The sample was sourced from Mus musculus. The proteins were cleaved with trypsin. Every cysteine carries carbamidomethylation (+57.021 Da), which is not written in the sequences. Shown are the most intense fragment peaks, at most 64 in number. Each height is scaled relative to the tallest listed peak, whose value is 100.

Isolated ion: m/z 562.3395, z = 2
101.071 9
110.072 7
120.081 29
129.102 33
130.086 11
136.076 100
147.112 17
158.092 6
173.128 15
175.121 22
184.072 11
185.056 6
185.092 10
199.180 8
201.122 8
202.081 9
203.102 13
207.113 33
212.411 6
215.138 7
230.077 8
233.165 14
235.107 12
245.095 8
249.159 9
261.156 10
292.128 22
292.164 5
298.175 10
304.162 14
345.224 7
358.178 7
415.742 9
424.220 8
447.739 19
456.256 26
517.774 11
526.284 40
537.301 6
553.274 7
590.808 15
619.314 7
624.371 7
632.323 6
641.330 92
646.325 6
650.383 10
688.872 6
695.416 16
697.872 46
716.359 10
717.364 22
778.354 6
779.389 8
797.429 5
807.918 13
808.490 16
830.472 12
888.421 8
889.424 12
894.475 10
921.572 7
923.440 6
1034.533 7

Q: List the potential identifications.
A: TTIIASVYKK
How sure: 99%
Alternative assignments: none close

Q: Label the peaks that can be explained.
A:
y1 +K 147.112
y5 624.371
y7 +IA 808.490
y8 +I 921.572
b2 +TT 203.102
y1-H2O 129.102
y1-NH3 130.086
b2-H2O 185.092
b3-H2O 298.175
imm Y 136.076